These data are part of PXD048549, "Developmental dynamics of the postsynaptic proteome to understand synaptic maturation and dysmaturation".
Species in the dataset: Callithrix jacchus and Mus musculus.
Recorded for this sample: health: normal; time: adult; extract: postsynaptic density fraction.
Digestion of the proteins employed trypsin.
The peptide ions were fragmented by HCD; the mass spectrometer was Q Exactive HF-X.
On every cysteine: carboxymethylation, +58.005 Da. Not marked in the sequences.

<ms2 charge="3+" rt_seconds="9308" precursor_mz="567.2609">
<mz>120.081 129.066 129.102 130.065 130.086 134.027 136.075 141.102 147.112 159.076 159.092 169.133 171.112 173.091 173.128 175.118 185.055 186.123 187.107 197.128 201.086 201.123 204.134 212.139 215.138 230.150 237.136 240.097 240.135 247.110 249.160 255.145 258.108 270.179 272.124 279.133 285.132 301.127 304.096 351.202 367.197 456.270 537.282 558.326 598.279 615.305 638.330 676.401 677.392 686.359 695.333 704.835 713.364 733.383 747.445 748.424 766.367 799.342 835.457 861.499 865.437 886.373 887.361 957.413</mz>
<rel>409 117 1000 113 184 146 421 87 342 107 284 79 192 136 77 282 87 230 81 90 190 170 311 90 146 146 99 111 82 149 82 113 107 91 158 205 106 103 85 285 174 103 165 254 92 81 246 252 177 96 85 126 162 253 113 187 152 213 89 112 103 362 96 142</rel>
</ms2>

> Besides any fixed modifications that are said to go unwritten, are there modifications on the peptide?
No, none to report.

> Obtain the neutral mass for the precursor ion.
Taking the proton mass 1.00728 off the m/z and then multiplying by 3 gives 1698.761 Da.

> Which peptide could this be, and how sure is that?
TKQEQQASCTWFGK - confident, 99%

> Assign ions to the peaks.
{"120.081": "imm F", "129.102": "y(1)-H2O", "130.086": "y(1)-NH3", "147.112": "y(1)", "159.092": "imm W", "186.123": "y(2)-H2O", "187.107": "y(2)-NH3", "204.134": "y(2)", "212.139": "b(2)-H2O", "230.150": "b(2)", "351.202": "y(3)", "537.282": "y(4)", "598.279": "b(5)-NH3", "615.305": "b(5)", "638.330": "y(5)", "799.342": "y(6)", "886.373": "y(7)", "957.413": "y(8)"}

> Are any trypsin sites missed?
The enzyme failed to cut after K2, giving a count of 1.

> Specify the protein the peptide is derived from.
Peripheral plasma membrane protein CASK (Cask, O70589, Mus musculus), residues 690 to 703; number of other genes with the same peptide: 1.

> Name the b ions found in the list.
b2 and b5.